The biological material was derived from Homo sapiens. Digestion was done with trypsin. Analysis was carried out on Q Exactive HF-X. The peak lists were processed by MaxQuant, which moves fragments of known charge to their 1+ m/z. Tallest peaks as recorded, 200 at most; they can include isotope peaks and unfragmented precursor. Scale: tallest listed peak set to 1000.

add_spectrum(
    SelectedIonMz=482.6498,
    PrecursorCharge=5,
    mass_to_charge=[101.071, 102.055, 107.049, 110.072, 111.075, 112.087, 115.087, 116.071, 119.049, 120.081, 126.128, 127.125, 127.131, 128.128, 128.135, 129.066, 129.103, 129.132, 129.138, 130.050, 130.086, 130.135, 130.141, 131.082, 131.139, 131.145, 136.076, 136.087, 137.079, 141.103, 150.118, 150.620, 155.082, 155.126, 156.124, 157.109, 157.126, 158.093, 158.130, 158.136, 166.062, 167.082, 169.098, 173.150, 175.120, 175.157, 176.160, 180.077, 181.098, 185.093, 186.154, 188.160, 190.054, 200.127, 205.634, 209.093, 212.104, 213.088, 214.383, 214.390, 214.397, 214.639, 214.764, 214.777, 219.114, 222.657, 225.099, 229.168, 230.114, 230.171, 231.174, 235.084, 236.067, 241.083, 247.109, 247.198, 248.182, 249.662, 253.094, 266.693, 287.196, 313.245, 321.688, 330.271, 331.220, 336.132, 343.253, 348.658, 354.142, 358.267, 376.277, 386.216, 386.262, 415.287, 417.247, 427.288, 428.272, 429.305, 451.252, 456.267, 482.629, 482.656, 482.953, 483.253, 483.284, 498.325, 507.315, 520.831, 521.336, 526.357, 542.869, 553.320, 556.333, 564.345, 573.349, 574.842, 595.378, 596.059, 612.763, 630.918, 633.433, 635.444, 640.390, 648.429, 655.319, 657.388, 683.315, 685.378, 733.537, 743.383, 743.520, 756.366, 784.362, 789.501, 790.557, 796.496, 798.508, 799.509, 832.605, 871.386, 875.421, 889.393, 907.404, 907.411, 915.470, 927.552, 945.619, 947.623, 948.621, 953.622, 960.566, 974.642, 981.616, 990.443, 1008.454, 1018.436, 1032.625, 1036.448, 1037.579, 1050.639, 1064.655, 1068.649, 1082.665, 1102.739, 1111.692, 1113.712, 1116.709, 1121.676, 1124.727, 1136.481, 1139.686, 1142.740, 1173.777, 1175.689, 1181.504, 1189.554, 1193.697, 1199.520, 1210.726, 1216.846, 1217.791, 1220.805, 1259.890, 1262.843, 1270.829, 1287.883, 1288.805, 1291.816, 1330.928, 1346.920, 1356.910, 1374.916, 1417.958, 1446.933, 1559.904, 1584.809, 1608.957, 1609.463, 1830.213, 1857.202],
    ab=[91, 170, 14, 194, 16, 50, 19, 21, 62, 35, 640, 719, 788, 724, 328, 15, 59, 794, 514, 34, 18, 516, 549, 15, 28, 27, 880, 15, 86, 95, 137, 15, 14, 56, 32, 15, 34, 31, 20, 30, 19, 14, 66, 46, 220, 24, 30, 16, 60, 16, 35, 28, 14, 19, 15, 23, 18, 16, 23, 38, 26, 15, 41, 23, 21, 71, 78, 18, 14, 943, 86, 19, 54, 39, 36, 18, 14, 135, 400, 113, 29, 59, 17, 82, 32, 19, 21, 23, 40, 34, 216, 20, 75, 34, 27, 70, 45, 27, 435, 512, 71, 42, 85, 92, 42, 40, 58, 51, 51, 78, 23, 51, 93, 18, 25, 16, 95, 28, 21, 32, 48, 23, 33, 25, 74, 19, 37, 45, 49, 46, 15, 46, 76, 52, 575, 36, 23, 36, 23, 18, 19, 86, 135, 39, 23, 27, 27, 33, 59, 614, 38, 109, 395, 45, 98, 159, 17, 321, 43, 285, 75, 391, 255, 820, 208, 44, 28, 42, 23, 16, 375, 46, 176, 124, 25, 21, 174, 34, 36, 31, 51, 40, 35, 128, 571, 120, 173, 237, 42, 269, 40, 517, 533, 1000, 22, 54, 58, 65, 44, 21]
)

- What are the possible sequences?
  DHTGREPNEYQEYGK(+229.16)K(+229.16), 99%

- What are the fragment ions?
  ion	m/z
y(1)	376.28
y(2)	733.54
y(3)	790.56
y(4)	953.62
y(5)	1082.67
y(6)	1210.73
b(2)	253.09
b(3)	354.14
b(6)^2	348.66
b(8)	907.40
b(9)	1036.45
b(10)	1199.52
y(1)-H2O	358.27
y(5)-H2O	1064.66
y(6)-NH3	1193.70
b(2)-H2O	235.08
b(3)-H2O	336.13
b(8)-H2O	889.39
b(9)-H2O	1018.44
b(10)-H2O	1181.50
a(2)	225.10
a(9)	1008.45
imm(Q)	101.07
imm(E)	102.06
imm(H)	110.07
imm(R-NH3)	112.09
imm(Y)	136.08
intact tag	230.17
reporter ion	126.13
reporter ion	127.13
reporter ion	127.13
reporter ion	128.13
reporter ion	128.14
reporter ion	129.13
reporter ion	129.14
reporter ion	130.14
reporter ion	130.14
reporter ion	131.14
reporter ion	131.15
imm(H)+i	111.08
imm(Y)+i	137.08
intact tag+i	231.17

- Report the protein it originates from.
  Zinc finger protein 627 (ZNF627, Q7L945), residues 122 to 137.